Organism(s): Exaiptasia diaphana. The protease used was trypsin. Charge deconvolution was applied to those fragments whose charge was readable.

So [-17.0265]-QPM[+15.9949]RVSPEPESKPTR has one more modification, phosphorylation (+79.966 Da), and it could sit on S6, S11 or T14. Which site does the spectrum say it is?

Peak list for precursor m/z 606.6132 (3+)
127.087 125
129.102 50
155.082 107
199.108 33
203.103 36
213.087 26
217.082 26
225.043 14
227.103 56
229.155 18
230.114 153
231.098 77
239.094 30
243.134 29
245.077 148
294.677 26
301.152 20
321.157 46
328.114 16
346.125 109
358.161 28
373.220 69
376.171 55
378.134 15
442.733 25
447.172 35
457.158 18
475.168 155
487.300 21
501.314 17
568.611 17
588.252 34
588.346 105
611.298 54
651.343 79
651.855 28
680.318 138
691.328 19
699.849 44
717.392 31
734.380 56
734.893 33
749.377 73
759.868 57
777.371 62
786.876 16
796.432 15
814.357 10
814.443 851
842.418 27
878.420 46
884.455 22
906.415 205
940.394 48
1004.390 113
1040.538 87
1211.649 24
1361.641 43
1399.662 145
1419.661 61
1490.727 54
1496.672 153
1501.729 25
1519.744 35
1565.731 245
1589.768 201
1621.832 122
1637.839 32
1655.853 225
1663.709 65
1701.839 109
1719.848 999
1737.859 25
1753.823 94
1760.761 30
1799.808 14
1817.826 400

Localization to S6 is in line with y(5) at 588.346, y(7) at 814.443 and b(8) at 1004.390; localization to S11 is not. The observation of y(5) at 588.346, y(7) at 814.443 and b(8) at 1004.390 is consistent with S6 and inconsistent with T14. Result: site S6, [-17.0265]-QPM[+15.9949]RVS[+79.9663]PEPESKPTR.

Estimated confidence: secure
Fragment ions:
mz,ion
294.677,y(5)++
373.220,y(3)
501.314,y(4)
588.346,y(5)
611.298,b(5)
680.318,b(6)-H3PO4
717.392,y(6)
777.371,b(7)-H3PO4
796.432,y(7)-H2O
814.443,y(7)
906.415,b(8)-H3PO4
940.394,b(8)-CH4SO
1004.390,b(8)
1040.538,y(9)
1817.826,prec